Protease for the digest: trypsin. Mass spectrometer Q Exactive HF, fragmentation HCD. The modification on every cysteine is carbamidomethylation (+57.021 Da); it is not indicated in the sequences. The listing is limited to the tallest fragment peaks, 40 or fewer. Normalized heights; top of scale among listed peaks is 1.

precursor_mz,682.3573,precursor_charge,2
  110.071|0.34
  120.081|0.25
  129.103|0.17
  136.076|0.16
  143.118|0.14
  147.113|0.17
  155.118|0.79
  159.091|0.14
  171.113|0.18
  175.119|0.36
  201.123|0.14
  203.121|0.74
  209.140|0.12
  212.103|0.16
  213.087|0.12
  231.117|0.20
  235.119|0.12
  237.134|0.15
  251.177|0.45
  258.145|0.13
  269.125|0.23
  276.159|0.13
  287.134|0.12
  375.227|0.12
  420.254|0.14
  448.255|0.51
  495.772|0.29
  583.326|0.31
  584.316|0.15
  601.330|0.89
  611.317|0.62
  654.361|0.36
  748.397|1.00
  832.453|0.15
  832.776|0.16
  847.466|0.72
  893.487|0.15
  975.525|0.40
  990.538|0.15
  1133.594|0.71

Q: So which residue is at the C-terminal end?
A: Arginine, i.e. R.

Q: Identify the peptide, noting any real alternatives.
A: VMGTQVFPEVTR, probability 99%

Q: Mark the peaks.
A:
- y1, 175.119
- y5, 601.330
- y6, 748.397
- y7, 847.466
- y8, 975.525
- y10, 1133.594
- b2, 231.117
- a2, 203.121
- int(VT), 201.123
- int(GTQ-H2O), 269.125
- int(GTQ), 287.134
- immonium F, 120.081

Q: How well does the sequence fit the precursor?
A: The theoretical value, m/z 682.3556, yields a relative error of +2.5 ppm.